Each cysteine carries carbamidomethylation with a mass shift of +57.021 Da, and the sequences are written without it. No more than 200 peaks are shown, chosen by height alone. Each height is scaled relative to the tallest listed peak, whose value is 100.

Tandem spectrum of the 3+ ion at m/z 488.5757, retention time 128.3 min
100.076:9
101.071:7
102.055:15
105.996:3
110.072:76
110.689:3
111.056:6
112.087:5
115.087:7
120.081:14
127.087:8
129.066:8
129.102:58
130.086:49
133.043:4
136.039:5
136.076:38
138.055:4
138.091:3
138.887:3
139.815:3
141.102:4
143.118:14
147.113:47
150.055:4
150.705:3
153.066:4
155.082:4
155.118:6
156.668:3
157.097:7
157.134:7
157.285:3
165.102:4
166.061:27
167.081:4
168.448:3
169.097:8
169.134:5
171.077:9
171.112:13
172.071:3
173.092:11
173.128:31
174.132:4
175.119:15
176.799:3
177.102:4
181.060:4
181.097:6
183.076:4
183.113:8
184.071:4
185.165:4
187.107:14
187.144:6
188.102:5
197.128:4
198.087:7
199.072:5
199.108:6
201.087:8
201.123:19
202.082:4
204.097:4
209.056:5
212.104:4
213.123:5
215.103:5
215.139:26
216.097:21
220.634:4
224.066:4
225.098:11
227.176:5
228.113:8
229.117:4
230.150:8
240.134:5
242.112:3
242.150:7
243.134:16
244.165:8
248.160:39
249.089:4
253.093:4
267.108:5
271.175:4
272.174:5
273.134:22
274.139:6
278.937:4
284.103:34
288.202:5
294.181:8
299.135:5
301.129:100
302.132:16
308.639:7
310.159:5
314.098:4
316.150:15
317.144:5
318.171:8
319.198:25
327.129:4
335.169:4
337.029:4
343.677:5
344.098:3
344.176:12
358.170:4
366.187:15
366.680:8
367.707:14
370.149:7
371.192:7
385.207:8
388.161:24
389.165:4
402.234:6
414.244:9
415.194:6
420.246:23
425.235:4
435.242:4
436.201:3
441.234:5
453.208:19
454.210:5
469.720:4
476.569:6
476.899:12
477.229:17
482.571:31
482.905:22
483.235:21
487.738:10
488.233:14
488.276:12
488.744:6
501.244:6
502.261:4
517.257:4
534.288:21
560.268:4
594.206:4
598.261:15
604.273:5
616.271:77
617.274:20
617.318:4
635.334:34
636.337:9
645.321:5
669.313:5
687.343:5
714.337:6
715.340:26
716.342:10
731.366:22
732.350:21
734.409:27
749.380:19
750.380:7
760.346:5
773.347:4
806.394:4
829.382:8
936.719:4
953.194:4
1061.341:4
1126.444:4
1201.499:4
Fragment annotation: y1 +K at 147.113, y2 +T at 248.160, y3 +A at 319.198, y4 +T at 420.246, y5 +N at 534.288, y6 +T at 635.334, y6(2+) at 318.171, y7 +N at 749.380, b2 +YH at 301.129, b3 +S at 388.161, b4 +L at 501.244, b5 +D at 616.271, b5(2+) at 308.639, b6 +V at 715.340, b6(2+) at 358.170, b7 +N at 829.382, b7(2+) at 415.194, y1-H2O at 129.102, y1-NH3 at 130.086, y2-H2O at 230.150, y4-H2O at 402.234, y5-NH3 at 517.257, y6-H2O at 617.318, y7-H2O at 731.366, y7-NH3 at 732.350, y7-H2O(2+) at 366.187, y7-NH3(2+) at 366.680, b3-H2O at 370.149, b5-H2O at 598.261, a2 at 273.134, a6 at 687.343, prec-H2O(3+) at 482.571, TA-H2O internal at 155.082, TA internal at 173.092, SL-CO internal at 173.128, SL-H2O internal at 183.113, DV-CO internal at 187.107, NT-CO internal at 188.102, NT-H2O internal at 198.087, SL internal at 201.123, DV internal at 215.103, NT internal at 216.097, HS internal at 225.098, LD internal at 229.117, TAT internal at 274.139, TNT-H2O internal at 299.135, SLD internal at 316.150, TNT internal at 317.144, HSLD internal at 453.208, imm H at 110.072, imm Y at 136.076, SL-CO internal+i at 174.132, b2+i at 302.132, b3+i at 389.165, HSLD internal+i at 454.210, prec-H2O(3+)+i at 482.905, prec-H2O(3+)+2i at 483.235, b5+i at 617.274, y6+i at 636.337, b6+i at 716.342, y7+i at 750.380
Best match: YHSLDVNTNTATK
Confidence: secure, 99%
Mods: none; Elemental formula: C62H98N18O23; Monoisotopic mass: 1462.7052 Da; Error: +0.0 ppm; Bond coverage: 11 of 12; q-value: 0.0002; From protein: Uncharacterized protein (Bma-dig-1, A0A4E9F4E4); Species: Brugia malayi; Residues the ladder does not order: Y1-H2

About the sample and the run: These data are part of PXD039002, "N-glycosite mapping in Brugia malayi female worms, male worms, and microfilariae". The sample material stems from Brugia malayi. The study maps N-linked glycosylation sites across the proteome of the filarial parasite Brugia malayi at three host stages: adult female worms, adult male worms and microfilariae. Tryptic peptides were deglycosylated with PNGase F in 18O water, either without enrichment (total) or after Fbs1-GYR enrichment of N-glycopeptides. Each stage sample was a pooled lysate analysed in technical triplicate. The digest was prepared with trypsin. Acquired on Q Exactive.